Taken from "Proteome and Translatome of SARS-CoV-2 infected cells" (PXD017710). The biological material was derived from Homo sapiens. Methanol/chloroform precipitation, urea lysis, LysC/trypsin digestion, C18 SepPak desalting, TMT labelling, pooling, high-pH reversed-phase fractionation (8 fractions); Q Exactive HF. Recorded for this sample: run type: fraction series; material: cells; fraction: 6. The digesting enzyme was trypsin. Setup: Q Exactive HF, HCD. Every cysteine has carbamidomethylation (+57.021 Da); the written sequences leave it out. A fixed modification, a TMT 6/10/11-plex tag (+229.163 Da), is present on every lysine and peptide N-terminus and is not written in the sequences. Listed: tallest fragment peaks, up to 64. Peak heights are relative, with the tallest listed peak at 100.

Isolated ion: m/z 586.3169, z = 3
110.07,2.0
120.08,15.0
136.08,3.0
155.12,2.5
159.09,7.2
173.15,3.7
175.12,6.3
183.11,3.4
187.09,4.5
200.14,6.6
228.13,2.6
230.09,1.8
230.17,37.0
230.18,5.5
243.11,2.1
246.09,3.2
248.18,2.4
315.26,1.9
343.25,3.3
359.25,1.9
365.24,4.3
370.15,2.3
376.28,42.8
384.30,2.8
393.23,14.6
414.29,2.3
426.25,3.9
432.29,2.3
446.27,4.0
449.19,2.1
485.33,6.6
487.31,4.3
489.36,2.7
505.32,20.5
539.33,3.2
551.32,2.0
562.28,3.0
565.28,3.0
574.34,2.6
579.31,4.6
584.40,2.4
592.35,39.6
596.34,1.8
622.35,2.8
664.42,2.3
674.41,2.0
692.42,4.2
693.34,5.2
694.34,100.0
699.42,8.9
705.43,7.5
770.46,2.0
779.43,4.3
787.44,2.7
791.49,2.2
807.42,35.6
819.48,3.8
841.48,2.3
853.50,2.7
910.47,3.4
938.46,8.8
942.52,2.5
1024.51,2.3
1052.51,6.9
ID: YWDLMNLSEK
Confidence: almost certain
Modified residues: only the fixed ones
Calculated monoisotopic mass: 1755.9271 Da
Precursor error: +1.0 ppm
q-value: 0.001
Protein match: GTP-binding protein 4 (GTPBP4, Q9BZE4)
Order taken from the database: none
Explained peaks:
376.28  y1
505.32  y2
592.35  y3
705.43  y4
819.48  y5
393.23  b1
579.31  b2
694.34  b3
807.42  b4
938.46  b5
1052.51  b6
359.25  y1-17
487.31  y2-18
574.34  y3-18
365.24  a1
551.32  a2
779.43  a4
910.47  a5
1024.51  a6
200.14  int(NL-28)
228.13  int(NL)
246.09  int(MN)
136.08  Imm-Y
159.09  Imm-W
230.17  whole tag